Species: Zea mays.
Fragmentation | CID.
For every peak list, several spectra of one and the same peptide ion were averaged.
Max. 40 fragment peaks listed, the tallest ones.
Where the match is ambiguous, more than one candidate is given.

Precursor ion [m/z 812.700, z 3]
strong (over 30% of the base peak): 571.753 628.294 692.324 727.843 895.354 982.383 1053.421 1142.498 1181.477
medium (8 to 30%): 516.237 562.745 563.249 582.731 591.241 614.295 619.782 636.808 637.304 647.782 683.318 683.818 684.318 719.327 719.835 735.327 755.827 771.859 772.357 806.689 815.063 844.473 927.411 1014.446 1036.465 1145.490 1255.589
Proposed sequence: LEELHSSMSQLQASC(cam)NDLDMK (confidence 90%)
PTMs: carbamidomethylation on C15 | Molecular formula: C98H162N28O38S3 | Theoretical neutral mass: 2435.0767 Da | Matched intensity: 85% | Order not shown by the fragments: L1-M8, N16-M20
What each peak is: y(6) (735.327), y(7) (895.354), y(8) (982.383), y(9) (1053.421), y(10) (1181.477), y(10)^2 (591.241), y(11)^2 (647.782), b(8) (927.411), b(9) (1014.446), b(10) (1142.498), b(10)^2 (571.753), b(11) (1255.589), b(11)^2 (628.294), b(12)^2 (692.324), b(13)^2 (727.843), b(20)^2 (1145.490), y(10)-NH3^2 (582.731), b(10)-H2O^2 (562.745), b(11)-NH3^2 (619.782), b(12)-H2O^2 (683.318), b(12)-NH3^2 (683.818), b(13)-NH3^2 (719.327), precursor-H2O^3 (806.689), b(10)-H2O^2+i (563.249), b(12)-NH3^2+i (684.318), b(13)-NH3^2+i (719.835)